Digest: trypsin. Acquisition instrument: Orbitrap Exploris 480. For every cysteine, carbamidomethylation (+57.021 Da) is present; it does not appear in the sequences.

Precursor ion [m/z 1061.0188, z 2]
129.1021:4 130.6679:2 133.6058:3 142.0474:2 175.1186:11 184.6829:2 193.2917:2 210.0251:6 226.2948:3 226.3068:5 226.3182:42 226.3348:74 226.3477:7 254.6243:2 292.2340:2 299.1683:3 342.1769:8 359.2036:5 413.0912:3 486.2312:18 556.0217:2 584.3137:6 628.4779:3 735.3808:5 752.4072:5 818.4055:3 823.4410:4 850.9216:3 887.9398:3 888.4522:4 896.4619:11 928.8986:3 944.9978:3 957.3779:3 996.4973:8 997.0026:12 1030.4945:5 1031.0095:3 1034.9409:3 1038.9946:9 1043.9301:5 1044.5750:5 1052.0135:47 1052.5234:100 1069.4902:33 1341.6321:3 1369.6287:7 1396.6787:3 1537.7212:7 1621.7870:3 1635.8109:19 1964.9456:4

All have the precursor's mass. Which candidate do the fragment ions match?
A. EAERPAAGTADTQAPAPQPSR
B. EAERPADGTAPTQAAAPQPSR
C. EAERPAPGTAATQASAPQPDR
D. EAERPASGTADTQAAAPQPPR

The answer is EAERPAAGTADTQAPAPQPSR, option A.

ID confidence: secure, 99%
Labelled peaks: {"175.1186": "y1", "342.1769": "y3-NH3", "359.2036": "y3", "486.2312": "b4", "584.3137": "y5", "735.3808": "y7-NH3", "752.4072": "y7", "818.4055": "y17^2+", "823.4410": "y8", "887.9398": "y18-NH3^2+", "896.4619": "y18^2+", "996.4973": "y20^2+", "997.0026": "y20^2+ isotope", "1052.0135": "precursor-H2O^2+", "1052.5234": "precursor-H2O^2+ isotope", "1069.4902": "b11", "1341.6321": "a14", "1369.6287": "b14", "1396.6787": "y14", "1537.7212": "b16", "1635.8109": "y17"}